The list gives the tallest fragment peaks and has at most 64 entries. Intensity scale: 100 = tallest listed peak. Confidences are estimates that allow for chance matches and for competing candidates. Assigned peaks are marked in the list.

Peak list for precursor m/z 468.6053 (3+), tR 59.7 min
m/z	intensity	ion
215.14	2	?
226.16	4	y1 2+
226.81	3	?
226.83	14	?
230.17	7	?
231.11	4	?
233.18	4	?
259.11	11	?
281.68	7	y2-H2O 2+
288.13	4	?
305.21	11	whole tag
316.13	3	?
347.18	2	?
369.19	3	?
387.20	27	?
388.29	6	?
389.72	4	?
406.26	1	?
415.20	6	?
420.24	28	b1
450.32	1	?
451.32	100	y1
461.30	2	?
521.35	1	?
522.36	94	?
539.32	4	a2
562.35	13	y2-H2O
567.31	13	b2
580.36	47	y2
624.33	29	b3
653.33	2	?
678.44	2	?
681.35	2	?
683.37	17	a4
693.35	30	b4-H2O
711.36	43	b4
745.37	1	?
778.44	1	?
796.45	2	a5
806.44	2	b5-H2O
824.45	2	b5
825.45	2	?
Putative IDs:
* [TMTpro]-DFGSIEK[TMTpro] 98%
PTMs: a TMTpro tag on the N-terminus and a TMTpro tag on K7; Molecular formula: C51[13C]14H104N10[15N]4O19; Calculated mass: 1402.7953 Da; Mass error: -0.9 ppm; Backbone bonds with an ion: 6 of 6; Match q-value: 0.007; Residues the ladder does not order: none

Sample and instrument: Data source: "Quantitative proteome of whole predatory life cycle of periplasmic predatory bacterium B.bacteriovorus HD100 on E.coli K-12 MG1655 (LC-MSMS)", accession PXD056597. Taxon: Bdellovibrio bacteriovorus HD100. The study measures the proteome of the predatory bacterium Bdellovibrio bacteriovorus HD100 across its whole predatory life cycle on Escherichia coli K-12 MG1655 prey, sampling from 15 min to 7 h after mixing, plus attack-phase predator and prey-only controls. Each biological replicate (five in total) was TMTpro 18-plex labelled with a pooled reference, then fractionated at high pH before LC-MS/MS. The digest was prepared with trypsin. Measurements were performed with Orbitrap Fusion Lumos as the instrument.